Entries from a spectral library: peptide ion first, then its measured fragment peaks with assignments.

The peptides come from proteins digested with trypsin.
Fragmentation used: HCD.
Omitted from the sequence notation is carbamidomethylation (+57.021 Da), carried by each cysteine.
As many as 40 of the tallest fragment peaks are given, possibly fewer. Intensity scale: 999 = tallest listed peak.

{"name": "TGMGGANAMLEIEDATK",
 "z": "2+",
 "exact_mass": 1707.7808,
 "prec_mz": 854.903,
 "peaks": [[129.103, 252, "y1-H2O+"], [130.087, 211, "y1-NH3+"], [136.076, 268], [147.113, 346, "y1+"], [159.077, 228, "b2+"], [186.087, 193, "internal-AN"], [200.140, 788], [228.134, 232], [243.135, 162, "internal-LE"], [248.161, 288, "y2+"], [319.197, 312, "y3+"], [356.192, 169], [386.150, 188, "b5-H2O+"], [399.198, 159], [404.250, 316], [409.183, 161], [434.226, 517, "y4+"], [457.188, 254, "b6-H2O+"], [470.262, 999], [563.267, 555, "y5+"], [572.211, 297, "b7-NH3+"], [643.252, 172, "b8-NH3+"], [660.276, 183, "b8+"], [666.348, 163], [676.351, 555, "y6+"], [795.389, 277], [805.395, 631, "y7+"], [894.465, 212], [918.480, 844, "y8+"], [1025.501, 200], [1049.520, 777, "y9+"], [1120.554, 518, "y10+"], [1154.547, 211], [1234.597, 507, "y11+"], [1283.585, 223], [1305.642, 181, "y12+"], [1354.623, 331], [1362.668, 230, "y13+"], [1419.680, 393, "y14+"], [1421.670, 178]]}
Assignment confidence: 99%

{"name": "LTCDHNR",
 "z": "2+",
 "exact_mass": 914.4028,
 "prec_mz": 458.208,
 "peaks": [[73.048, 60], [74.061, 115, "T immonium"], [86.097, 999, "L/I immonium"], [91.058, 156], [110.072, 59, "H immonium"], [112.087, 63, "R-NH3 immonium"], [119.082, 56], [125.108, 49], [133.043, 129, "C(cam) immonium"], [142.123, 173], [149.045, 122], [152.107, 72], [167.056, 620], [169.133, 46], [175.119, 138, "y1+"], [187.144, 304, "a2+"], [213.614, 57], [215.140, 92, "b2+"], [221.084, 114], [225.043, 661], [239.095, 762], [281.051, 40], [285.009, 46], [289.163, 123, "y2+"], [295.104, 136], [299.062, 519], [313.114, 66], [342.139, 91, "y5-H2O++"], [342.631, 114, "y5-NH3++"], [351.143, 263, "y5++"], [369.122, 74], [392.662, 97, "y6-H2O++"], [401.667, 429, "y6++"], [406.660, 87], [426.221, 418, "y3+"], [449.204, 47, "precursor-H2O++"], [541.249, 220, "y4+"], [684.254, 53, "y5-NH3+"], [701.279, 347, "y5+"], [802.328, 204, "y6+"]]}
Assignment confidence: 99%

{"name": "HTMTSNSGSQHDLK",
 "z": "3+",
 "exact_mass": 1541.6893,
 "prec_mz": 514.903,
 "peaks": [[110.072, 999, "H immonium"], [129.067, 60], [129.103, 297, "y1-H2O+"], [130.086, 206, "y1-NH3+"], [147.113, 261, "y1+"], [157.098, 87], [158.092, 64], [166.098, 65], [175.119, 61], [195.088, 91], [196.145, 116], [197.129, 180], [205.101, 120], [214.155, 126], [224.139, 60], [225.124, 70], [239.115, 291, "b2+"], [253.094, 154, "internal-HD"], [260.197, 263, "y2+"], [364.125, 63], [371.154, 62, "b7-H2O++"], [375.225, 57, "y3+"], [403.206, 79], [453.188, 57, "b4-H2O+"], [471.203, 106, "b4+"], [506.745, 506], [512.282, 90, "y4+"], [522.215, 110], [532.246, 101], [540.226, 61, "b5-H2O+"], [558.236, 63, "b5+"], [643.274, 85], [654.271, 73, "b6-H2O+"], [660.306, 207], [754.310, 56], [771.335, 66], [784.386, 106, "y7+"], [789.346, 327], [871.422, 88, "y8+"], [902.423, 60]]}
Assignment confidence: 99%

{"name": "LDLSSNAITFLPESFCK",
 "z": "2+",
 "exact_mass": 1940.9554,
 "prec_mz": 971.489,
 "peaks": [[136.076, 114], [138.055, 55], [147.112, 65, "y1+"], [159.092, 57], [175.119, 78], [183.113, 64], [201.124, 144, "a2+"], [216.100, 48], [226.118, 55], [229.119, 187, "b2+"], [249.123, 46, "internal-TF"], [273.118, 70, "internal-SNA"], [273.765, 41], [298.138, 44, "internal-DLS-H2O"], [304.098, 44], [307.143, 176, "y2+"], [316.150, 75, "internal-DLS"], [342.142, 48], [342.203, 99, "b3+"], [360.153, 50, "internal-SSNA"], [384.420, 49], [454.212, 88, "y3+"], [461.206, 74, "internal-PESF"], [473.238, 55], [541.245, 185, "y4+"], [553.228, 47], [569.283, 57], [588.262, 62], [666.311, 56], [701.346, 72, "b7+"], [749.328, 68, "y6-H2O+"], [767.338, 999, "y6+"], [880.424, 223, "y7+"], [1018.078, 62], [1018.566, 61], [1027.491, 104, "y8+"], [1028.494, 124, "y8+ isotope"], [1128.547, 366, "y9+"], [1193.629, 61], [1241.620, 143, "y10+"]]}
Assignment confidence: 99%

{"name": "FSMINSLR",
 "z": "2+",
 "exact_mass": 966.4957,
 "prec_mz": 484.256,
 "peaks": [[70.066, 84], [72.082, 205], [74.061, 27], [84.045, 59], [84.082, 29], [86.097, 410, "L/I immonium"], [87.056, 22, "N immonium"], [101.071, 31], [102.055, 38], [104.053, 192, "M immonium"], [110.072, 66], [116.017, 21], [120.081, 999, "F immonium"], [129.102, 27], [136.076, 90], [147.113, 28], [156.077, 27], [158.093, 22, "y1-NH3+"], [159.092, 21], [162.091, 40], [173.129, 28, "internal-SL-CO"], [175.119, 151, "y1+"], [199.181, 28], [201.124, 49, "internal-SL"], [207.113, 154, "a2+"], [217.098, 23, "b2-H2O+"], [217.137, 56], [219.149, 237], [235.108, 89, "b2+"], [247.144, 31], [345.225, 76], [348.139, 21, "b3-H2O+"], [378.130, 23], [489.279, 129, "y4+"], [602.363, 111, "y5+"], [607.320, 72], [661.362, 21], [722.346, 191], [733.403, 129, "y6+"], [820.435, 109, "y7+"]]}
Assignment confidence: 99%